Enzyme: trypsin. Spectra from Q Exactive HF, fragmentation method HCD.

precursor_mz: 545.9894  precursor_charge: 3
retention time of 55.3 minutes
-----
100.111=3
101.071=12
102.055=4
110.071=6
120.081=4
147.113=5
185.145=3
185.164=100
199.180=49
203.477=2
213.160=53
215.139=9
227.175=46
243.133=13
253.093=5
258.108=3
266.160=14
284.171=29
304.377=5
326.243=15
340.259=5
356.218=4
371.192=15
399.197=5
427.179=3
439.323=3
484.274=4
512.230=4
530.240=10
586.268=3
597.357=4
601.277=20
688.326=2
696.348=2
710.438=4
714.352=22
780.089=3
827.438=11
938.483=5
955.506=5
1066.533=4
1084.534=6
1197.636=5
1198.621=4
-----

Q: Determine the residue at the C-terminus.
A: Lysine, K.

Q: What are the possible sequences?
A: IVLLLEQILAMDHK
Probability: 0.99

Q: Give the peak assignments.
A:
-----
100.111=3 unknown
101.071=12 Imm-Q
102.055=4 Imm-E
110.071=6 Imm-H
120.081=4 unknown
147.113=5 y1
185.145=3 unknown
185.164=100 a2
199.180=49 int LL-CO
203.477=2 unknown
213.160=53 b2
215.139=9 int LE-CO
227.175=46 int LL
243.133=13 int LE
253.093=5 int DH
258.108=3 int EQ
266.160=14 y2-H2O
284.171=29 y2
304.377=5 unknown
326.243=15 b3
340.259=5 int LLL
356.218=4 int LLE
371.192=15 int LEQ
399.197=5 y3
427.179=3 unknown
439.323=3 b4
484.274=4 int LLEQ
512.230=4 y4-H2O
530.240=10 y4
586.268=3 unknown
597.357=4 unknown
601.277=20 y5
688.326=2 unknown
696.348=2 y6-H2O
710.438=4 unknown
714.352=22 y6
780.089=3 unknown
827.438=11 y7
938.483=5 y8-NH3
955.506=5 y8
1066.533=4 y9-H2O
1084.534=6 y9
1197.636=5 y10
1198.621=4 unknown
-----